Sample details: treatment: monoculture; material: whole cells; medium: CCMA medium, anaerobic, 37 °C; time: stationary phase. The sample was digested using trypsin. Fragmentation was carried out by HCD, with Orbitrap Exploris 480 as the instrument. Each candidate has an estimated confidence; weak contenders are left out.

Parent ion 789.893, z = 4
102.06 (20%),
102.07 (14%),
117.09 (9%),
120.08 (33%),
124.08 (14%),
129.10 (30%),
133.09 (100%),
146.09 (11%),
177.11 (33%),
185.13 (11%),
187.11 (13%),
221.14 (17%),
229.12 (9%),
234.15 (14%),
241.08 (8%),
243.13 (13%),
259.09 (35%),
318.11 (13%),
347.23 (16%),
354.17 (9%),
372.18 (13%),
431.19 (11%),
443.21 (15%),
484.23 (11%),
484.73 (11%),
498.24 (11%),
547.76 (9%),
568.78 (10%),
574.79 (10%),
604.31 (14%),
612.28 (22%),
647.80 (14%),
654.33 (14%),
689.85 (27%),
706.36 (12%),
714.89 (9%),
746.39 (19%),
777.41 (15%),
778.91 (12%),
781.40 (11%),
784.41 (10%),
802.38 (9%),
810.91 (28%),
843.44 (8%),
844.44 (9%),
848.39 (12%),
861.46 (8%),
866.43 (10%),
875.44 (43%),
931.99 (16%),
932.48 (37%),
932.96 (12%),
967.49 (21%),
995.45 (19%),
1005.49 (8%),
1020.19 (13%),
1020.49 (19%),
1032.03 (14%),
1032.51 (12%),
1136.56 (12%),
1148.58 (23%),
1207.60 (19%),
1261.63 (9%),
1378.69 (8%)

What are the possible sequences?
VSEDAAKM(+15.99)FVEALEEIAM(+15.99)DIAKEAADLSK
How sure: 0.99

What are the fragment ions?
  234.15 y2
  347.23 y3
  861.46 y8
  654.33 y12++
  1378.69 y13
  689.85 y13++
  746.39 y14++
  810.91 y15++
  875.44 y16++
  931.99 y17++
  967.49 y18++
  1032.03 y19++
  187.11 b2
  848.39 b8
  995.45 b9
  547.76 b10++
  612.28 b11++
  647.80 b12++
  129.10 y1-H2O
  844.44 y8-NH3
  778.91 y15-CH4SO++
  843.44 y16-CH4SO++
  866.43 y16-H2O++
  354.17 internal-LEE-H2O
  372.18 internal-LEE
  443.21 internal-EALE
  102.06 imm. E
  120.08 imm. F

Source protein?
Archaeal histone A (HMmA, Q6M085, Methanococcus maripaludis), residues 21 to 49.

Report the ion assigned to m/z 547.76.
At m/z 547.76 the ion is b10++, which denotes the first 10 residues (VSEDAAKMFV), charge 2+.

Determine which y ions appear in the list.
y2, y3, y8, y12, y13, y14, y15, y16, y17, y18 and y19.

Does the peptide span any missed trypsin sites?
2; cleavage was missed after K7 and K22.